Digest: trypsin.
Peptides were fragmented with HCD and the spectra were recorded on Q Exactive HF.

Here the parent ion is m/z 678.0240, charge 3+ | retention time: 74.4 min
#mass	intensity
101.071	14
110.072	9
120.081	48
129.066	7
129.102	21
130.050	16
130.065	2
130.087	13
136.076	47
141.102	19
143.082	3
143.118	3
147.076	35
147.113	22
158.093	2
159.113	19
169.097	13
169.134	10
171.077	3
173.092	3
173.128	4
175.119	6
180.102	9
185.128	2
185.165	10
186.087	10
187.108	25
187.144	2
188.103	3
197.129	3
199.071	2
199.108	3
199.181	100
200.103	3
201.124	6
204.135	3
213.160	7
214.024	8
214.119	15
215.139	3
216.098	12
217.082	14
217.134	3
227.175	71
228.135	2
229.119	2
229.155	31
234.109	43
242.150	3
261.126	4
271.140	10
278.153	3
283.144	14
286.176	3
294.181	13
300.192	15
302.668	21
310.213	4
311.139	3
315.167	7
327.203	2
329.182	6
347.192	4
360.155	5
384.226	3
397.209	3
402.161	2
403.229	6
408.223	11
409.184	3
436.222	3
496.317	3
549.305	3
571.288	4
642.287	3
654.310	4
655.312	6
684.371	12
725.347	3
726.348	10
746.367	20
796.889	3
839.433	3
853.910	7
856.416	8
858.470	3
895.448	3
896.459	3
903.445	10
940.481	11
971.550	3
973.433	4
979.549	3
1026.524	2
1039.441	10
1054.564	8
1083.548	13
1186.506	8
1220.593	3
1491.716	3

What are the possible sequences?
ILVNTPSSHGGIGDLYNFK
How sure: 99%
Could also be: none found

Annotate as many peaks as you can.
{"y1 +K": 147.113, "y2 +F": 294.181, "y3 +N": 408.223, "y4 +Y": 571.288, "y5 +L": 684.371, "y7 +GD": 856.416, "y9 +GI": 1026.524, "y10 +G": 1083.548, "y14": 1491.716, "y14++": 746.367, "y15++ +T": 796.889, "y16++ +N": 853.910, "y17++ +V": 903.445, "b2 +IL": 227.175, "y1-H2O": 129.102, "y1-NH3": 130.087, "a2": 199.181, "int(LV-CO)": 185.165, "int(NT-CO)": 188.103, "int(TP)": 199.108, "int(DL-CO)": 201.124, "int(LV)": 213.160, "int(VN)": 214.119, "int(NT)": 216.098, "int(GGI)": 228.135, "int(DL)": 229.119, "int(VNT)": 315.167, "int(LVN)": 327.203, "int(PSSH)": 409.184, "Imm-H": 110.072, "Imm-F": 120.081, "Imm-Y": 136.076}

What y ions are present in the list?
y1, y2, y3, y4, y5, y7, y9, y10, y14, y15, y16 and y17.

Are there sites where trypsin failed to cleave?
Zero missed sites.